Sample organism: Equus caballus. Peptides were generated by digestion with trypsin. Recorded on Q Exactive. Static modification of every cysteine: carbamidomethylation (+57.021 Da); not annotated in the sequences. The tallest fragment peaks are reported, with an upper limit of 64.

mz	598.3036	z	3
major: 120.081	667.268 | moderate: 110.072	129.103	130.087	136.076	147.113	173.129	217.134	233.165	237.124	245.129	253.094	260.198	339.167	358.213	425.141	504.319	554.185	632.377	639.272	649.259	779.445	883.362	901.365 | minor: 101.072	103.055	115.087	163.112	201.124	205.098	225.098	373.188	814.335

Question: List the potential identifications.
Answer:
  DHGDELFSLFGAPFLK - 0.99

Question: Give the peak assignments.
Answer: 110.072 is H immonium | 120.081 is F immonium | 129.103 is y1-H2O | 130.087 is y1-NH3 | 147.113 is y1 | 173.129 is internal SL-CO | 201.124 is internal SL | 205.098 is internal FG | 217.134 is internal PF-CO | 225.098 is a2 | 245.129 is internal PF | 253.094 is b2 | 260.198 is y2 | 358.213 is internal PFL | 373.188 is internal FGAP | 425.141 is b4 | 504.319 is y4 | 554.185 is b5 | 632.377 is y6 | 639.272 is a6 | 649.259 is b6-H2O | 667.268 is b6 | 779.445 is y7 | 814.335 is b7 | 883.362 is b8-H2O | 901.365 is b8

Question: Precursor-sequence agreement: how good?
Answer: From the calculated m/z, 598.3017, an error of +3.2 ppm follows.

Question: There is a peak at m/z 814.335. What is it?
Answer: m/z 814.335 corresponds to b7, i.e. the first 7 residues (DHGDELF), charge 1+.